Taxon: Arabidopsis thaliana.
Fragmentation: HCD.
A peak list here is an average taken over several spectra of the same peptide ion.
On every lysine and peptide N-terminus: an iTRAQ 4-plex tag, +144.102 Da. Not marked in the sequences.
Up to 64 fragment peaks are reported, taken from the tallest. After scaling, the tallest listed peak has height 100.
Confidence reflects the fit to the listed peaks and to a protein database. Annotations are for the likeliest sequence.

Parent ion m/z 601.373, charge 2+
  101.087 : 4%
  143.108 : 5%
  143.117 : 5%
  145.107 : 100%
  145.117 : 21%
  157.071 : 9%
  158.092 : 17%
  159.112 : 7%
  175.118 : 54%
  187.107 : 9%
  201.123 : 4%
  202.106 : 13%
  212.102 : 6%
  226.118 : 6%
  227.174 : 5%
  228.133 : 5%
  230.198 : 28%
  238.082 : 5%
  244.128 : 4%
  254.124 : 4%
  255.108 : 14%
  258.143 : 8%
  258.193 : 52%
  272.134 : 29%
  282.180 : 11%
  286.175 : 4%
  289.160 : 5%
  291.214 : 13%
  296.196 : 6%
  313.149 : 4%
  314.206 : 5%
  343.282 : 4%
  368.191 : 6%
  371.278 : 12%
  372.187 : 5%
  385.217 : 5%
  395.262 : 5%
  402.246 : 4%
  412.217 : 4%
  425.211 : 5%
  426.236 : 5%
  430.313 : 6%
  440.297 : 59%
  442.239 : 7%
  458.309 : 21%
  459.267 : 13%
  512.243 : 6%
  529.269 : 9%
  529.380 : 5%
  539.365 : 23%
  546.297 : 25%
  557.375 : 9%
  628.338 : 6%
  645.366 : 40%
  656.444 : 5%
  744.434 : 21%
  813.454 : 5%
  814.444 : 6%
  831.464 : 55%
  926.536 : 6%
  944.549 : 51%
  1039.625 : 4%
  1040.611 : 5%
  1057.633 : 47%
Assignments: 175.118 y1 +R | 289.160 y2 +N | 402.246 y3 +L | 459.267 y4 +G | 546.297 y5 +S | 645.366 y6 +V | 744.434 y7 +V | 831.464 y8 +S | 944.549 y9 +L | 258.193 b1 +L | 371.278 b2 +L | 458.309 b3 +S | 557.375 b4 +V | 656.444 b5 +V | 158.092 y1-NH3 | 272.134 y2-NH3 | 385.217 y3-NH3 | 442.239 y4-NH3 | 529.269 y5-NH3 | 628.338 y6-NH3 | 813.454 y8-H2O | 814.444 y8-NH3 | 926.536 y9-H2O | 440.297 b3-H2O | 539.365 b4-H2O | 230.198 a1 | 343.282 a2 | 430.313 a3 | 529.380 a4 | 159.112 int(SV-CO) | 187.107 int(SV) | 201.123 int(LS) | 226.118 int(VSG-H2O) | 228.133 int(LN) | 244.128 int(VSG) | 258.143 int(SGL) | 286.175 int(SVV) | 372.187 int(SGLN) | 145.107 tag ion
Peptide: LLSVVSGLNR
Assignment confidence: 0.99
Not ruled out: none in contention
Molecular formula: C50[13C]3H96N15[15N]O15
Theoretical neutral mass: 1200.7312 Da
Matched intensity: 77%
Taxon: Arabidopsis thaliana